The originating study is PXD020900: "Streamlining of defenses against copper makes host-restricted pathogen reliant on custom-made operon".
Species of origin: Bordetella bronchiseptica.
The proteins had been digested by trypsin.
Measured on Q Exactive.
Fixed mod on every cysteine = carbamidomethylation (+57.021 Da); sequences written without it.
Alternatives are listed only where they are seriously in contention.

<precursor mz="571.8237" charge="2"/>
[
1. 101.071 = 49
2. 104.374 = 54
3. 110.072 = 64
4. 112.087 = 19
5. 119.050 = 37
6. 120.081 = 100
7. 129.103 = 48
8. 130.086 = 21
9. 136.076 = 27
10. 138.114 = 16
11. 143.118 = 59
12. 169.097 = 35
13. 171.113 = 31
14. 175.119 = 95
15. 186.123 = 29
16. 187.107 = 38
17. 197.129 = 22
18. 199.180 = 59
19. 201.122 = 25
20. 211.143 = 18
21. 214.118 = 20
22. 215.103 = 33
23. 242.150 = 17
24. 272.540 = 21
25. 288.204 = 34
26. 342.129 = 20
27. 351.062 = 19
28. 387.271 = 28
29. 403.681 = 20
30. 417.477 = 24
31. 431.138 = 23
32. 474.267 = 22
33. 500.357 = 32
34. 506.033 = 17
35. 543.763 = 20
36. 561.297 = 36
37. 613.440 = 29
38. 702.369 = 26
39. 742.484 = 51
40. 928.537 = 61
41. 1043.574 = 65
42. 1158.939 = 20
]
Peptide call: VDGEELLVIR [firm]
Modified residues: none | Elemental formula: C50H87N13O17 | Mass error: -1.3 ppm | Intensity explained: 33% | Bond coverage: 8 of 9 | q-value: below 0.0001 | Source protein: Co-chaperonin GroES (groES, P0A340) | Observed mass: 1141.633 Da | Residues whose order the peaks leave open: G3-E4
Peak labels:
- y1, 175.119
- y9, 1043.574
- y8, 928.537
- y6, 742.484
- a2, 187.107
- y2, 288.204
- b2, 215.103
- y4, 500.357
- y5, 613.440
- y3, 387.271
- imm. R-NH3, 112.087